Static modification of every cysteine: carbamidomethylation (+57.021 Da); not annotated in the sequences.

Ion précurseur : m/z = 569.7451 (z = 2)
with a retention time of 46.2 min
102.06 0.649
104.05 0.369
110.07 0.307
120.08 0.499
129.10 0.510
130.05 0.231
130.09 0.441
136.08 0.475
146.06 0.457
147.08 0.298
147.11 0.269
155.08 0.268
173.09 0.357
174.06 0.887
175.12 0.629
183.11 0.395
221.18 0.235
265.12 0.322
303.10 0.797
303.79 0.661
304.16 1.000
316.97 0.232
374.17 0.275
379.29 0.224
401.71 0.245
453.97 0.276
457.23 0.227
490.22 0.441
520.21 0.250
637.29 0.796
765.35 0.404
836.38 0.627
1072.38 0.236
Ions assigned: y1 at 175.12 | y2 at 304.16 | y4 at 490.22 | y5 at 637.29 | y6 at 765.35 | y7 at 836.38 | b1 at 174.06 | b2 at 303.10 | y6-H2O++ at 374.17 | a1 at 146.06 | imm E at 102.06 | imm M at 104.05 | imm F at 120.08
Peptide matches:
#1 [Acetyl]-MEAQFADER [99%]
Mods: acetylation on the N-terminus
Elemental formula: C47H71N13O18S
Share of listed intensity explained: 55%
Backbone bonds with an ion: 7 of 8
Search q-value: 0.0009

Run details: The sample material stems from Actinia fragacea. The sample: extract: SDT buffer protein extract, trypsin digest. Protease: trypsin. Instrument and fragmentation method: Q Exactive HF, HCD.